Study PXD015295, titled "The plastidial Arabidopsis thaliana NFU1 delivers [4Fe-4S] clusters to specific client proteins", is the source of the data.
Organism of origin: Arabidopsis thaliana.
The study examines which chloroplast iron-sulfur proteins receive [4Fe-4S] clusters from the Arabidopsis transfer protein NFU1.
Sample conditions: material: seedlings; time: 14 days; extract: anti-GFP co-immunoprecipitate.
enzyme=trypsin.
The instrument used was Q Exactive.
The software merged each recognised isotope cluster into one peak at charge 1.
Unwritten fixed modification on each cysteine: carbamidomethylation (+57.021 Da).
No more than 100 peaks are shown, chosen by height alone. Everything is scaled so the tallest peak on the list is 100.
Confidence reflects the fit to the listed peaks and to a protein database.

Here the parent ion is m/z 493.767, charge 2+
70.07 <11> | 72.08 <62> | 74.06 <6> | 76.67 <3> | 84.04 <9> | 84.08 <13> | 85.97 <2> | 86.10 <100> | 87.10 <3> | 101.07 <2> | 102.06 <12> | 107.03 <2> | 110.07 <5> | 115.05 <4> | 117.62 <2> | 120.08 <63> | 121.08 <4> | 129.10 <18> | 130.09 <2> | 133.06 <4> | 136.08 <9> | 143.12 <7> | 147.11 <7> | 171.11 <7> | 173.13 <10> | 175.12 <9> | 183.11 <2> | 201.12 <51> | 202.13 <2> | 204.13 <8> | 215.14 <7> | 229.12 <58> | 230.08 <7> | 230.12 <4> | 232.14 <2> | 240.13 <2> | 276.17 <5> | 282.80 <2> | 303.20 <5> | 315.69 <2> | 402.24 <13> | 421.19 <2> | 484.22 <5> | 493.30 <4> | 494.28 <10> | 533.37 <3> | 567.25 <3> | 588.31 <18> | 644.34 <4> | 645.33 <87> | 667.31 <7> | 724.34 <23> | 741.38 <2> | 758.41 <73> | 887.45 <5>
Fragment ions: y1+ +R = 175.12, y2+ +G = 232.14, y4+ +VA = 402.24, y6+ +GE = 588.31, y7+ +G = 645.33, y8+ +I = 758.41, y9+ +E = 887.45, b2+ +VE = 229.12, a2+ = 201.12, int. GG = 115.05, int. IG-CO = 143.12, int. IG = 171.11, immonium V = 72.08, immonium E-H2O = 84.04, immonium L/I = 86.10, immonium E = 102.06, immonium L/I isotope = 87.10, a2+ isotope = 202.13, b2+ isotope = 230.12
Assignment: VEIGGEVAGR
Certainty: firm, 99%
Modifications: none; Chemical formula: C41H71N13O15; Calculated mass: 985.5193 Da; Cleavages seen: 7 of 9; Precursor neutral mass: 985.519 Da; Termini: one end was not made by the enzyme